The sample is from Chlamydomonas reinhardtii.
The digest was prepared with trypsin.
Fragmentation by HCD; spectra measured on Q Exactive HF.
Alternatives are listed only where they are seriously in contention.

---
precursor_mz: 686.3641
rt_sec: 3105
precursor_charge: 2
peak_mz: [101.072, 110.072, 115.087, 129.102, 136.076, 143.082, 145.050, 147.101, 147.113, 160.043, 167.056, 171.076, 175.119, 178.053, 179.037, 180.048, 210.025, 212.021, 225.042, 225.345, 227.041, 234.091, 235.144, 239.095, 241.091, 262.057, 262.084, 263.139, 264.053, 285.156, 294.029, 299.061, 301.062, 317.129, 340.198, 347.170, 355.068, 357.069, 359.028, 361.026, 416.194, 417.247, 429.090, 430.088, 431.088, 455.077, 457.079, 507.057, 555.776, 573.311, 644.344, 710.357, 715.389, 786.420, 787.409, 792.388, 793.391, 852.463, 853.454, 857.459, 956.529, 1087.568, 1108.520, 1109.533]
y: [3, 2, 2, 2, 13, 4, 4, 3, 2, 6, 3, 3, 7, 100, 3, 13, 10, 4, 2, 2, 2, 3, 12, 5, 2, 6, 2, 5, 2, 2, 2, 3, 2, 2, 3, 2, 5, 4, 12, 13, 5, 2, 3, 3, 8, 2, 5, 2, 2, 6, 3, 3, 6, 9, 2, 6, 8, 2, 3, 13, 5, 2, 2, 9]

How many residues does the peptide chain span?
The peptide is 17 residues long.

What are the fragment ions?
y1 = 175.12 | b4 = 285.16 | b5 = 416.19 | y7 = 573.31 | y8 = 644.34 | y9 = 715.39 | y10 = 786.42 | y11 = 857.46 | y12 = 956.53 | y13 = 1087.57

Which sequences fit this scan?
{"VAGGMVAAAAGGAAAAR": 0.99}

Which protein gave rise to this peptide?
Uncharacterized protein (CHLRE_13g567500v5, A0A2K3CZI3), residues 990 to 1006.

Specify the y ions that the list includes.
y1, y7, y8, y9, y10, y11, y12 and y13.

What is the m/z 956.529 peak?
The signal at m/z 956.529 corresponds to y12, namely the last 12 residues (VAAAAGGAAAAR), charge 1+.